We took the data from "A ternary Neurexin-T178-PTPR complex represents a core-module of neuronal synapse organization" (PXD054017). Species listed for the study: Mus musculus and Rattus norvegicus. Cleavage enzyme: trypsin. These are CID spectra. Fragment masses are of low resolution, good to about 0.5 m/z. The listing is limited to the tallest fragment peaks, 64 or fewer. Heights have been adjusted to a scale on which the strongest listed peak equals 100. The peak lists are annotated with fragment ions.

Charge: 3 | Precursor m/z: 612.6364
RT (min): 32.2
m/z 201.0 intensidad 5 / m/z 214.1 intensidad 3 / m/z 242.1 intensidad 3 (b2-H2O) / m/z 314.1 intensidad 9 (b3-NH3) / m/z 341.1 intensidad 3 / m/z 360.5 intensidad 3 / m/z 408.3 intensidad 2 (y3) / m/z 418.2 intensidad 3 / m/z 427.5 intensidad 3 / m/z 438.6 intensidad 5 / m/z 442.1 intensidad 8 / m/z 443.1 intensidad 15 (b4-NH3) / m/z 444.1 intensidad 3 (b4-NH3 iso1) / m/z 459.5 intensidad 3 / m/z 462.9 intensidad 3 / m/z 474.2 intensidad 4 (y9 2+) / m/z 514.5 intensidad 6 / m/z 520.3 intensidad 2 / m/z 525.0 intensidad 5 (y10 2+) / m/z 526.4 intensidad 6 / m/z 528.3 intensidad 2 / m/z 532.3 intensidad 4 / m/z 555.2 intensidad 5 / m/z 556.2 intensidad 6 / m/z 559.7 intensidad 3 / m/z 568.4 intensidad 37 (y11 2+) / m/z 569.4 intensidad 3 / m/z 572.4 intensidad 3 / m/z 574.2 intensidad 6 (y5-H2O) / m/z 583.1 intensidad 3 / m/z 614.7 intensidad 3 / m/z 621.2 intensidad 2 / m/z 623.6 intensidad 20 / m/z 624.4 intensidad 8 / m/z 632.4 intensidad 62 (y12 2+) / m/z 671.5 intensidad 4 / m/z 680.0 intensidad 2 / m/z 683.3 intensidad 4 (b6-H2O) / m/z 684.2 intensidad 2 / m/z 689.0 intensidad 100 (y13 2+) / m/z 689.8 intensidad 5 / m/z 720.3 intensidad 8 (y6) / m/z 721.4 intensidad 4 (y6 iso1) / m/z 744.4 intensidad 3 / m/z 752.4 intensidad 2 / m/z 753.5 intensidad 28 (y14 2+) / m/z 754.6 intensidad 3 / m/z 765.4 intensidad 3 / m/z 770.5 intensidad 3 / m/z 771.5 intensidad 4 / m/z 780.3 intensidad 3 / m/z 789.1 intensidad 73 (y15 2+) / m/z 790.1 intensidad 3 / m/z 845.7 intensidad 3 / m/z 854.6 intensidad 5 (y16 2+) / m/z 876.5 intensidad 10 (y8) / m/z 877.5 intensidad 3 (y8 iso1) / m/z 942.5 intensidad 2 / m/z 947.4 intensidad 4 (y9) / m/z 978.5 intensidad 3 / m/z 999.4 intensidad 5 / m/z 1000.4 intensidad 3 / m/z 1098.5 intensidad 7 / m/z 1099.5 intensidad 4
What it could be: {"QMAEIQSTAGVKPSC[Propionamide]SK": "70%"}
Observed mass: 1834.887 Da